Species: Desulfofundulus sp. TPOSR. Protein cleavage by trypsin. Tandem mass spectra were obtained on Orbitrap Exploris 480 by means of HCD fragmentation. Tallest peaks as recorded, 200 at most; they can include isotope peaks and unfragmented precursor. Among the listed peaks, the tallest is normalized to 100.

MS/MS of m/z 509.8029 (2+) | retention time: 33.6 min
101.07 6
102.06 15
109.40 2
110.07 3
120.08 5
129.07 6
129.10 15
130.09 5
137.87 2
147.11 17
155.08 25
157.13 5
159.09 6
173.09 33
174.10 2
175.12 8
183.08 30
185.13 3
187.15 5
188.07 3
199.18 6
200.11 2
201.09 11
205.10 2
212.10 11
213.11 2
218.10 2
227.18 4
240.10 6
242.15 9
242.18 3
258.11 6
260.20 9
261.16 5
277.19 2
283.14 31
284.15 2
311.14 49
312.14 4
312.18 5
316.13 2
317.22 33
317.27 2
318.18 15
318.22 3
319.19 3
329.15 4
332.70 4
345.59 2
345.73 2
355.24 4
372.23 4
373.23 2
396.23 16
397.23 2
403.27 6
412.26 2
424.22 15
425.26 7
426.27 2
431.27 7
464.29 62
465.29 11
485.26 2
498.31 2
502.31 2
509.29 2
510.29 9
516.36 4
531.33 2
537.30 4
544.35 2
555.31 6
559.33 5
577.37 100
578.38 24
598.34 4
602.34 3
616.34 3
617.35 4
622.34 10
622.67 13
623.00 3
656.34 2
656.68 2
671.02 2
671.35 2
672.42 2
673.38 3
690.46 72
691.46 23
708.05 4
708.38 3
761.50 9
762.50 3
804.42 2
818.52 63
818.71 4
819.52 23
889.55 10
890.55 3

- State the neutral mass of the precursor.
  1017.591 Da, from (m/z − 1.00728) × 2.

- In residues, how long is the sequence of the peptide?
  Its length is 10 residues.

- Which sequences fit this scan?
  EAGAILFGLK, firm

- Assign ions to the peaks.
  147.11 = y1, 260.20 = y2, 317.22 = y3, 464.29 = y4, 577.37 = y5, 690.46 = y6, 345.73 = y6^2, 761.50 = y7, 818.52 = y8, 889.55 = y9, 201.09 = b2, 258.11 = b3, 329.15 = b4, 555.31 = b6, 129.10 = y1-18, 130.09 = y1-17, 183.08 = b2-18, 240.10 = b3-18, 311.14 = b4-18, 424.22 = b5-18, 537.30 = b6-18, 102.06 = a1, 173.09 = a2, 101.07 = internal-AG-28, 129.07 = internal-AG, 157.13 = internal-AI-28, 185.13 = internal-AI, 199.18 = internal-IL-28, 200.11 = internal-AGA, 205.10 = internal-FG, 227.18 = internal-IL, 242.15 = internal-GAI, 261.16 = internal-LF, 318.18 = internal-LFG, 355.24 = internal-GAIL, 431.27 = internal-ILFG, 120.08 = immonium F, 174.10 = a2+i, 312.14 = b4-18+i, 318.22 = y3+i, 319.19 = internal-LFG+i, 465.29 = y4+i, 578.38 = y5+i, 691.46 = y6+i, 762.50 = y7+i, 819.52 = y8+i, 890.55 = y9+i

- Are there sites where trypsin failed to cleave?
  No.